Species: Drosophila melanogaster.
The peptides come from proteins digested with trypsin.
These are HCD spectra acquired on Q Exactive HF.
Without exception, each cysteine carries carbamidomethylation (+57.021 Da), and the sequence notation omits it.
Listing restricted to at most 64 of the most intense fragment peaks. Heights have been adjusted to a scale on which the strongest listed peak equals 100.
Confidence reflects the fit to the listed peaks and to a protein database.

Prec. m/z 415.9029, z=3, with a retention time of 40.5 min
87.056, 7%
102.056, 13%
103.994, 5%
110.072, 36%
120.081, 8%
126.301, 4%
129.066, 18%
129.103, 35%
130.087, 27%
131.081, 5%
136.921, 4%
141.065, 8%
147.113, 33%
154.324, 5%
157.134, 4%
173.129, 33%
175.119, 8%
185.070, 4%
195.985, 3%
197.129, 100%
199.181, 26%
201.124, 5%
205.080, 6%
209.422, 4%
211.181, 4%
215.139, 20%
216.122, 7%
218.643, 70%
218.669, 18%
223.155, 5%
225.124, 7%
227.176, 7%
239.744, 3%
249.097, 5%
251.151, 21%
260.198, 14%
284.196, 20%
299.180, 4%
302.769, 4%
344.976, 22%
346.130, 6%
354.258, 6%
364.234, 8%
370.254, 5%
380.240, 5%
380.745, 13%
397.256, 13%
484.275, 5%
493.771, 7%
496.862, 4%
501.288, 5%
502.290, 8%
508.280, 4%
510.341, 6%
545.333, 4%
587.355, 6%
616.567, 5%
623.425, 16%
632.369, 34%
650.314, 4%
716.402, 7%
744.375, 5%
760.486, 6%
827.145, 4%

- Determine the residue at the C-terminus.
  K = lysine.

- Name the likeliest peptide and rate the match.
  ELNEHLIHIK
Confidence in the match: 99%

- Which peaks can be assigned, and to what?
  110.07: immonium H
129.10: y1-H2O
147.11: y1
130.09: y1-NH3
215.14: a2
623.43: y5
260.20: y2
380.75: y6^2+
102.06: a1
397.26: y3
502.29: y8^2+
364.23: int(HLI)
225.12: b2-H2O
87.06: immonium N
493.77: y8-NH3^2+
510.34: y4
760.49: y6

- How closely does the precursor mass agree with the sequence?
  The expected m/z is 415.9032, making the error -0.7 ppm.

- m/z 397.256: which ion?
  m/z 397.256 is labelled y3, which refers to the last 3 residues (HIK), charge 1+.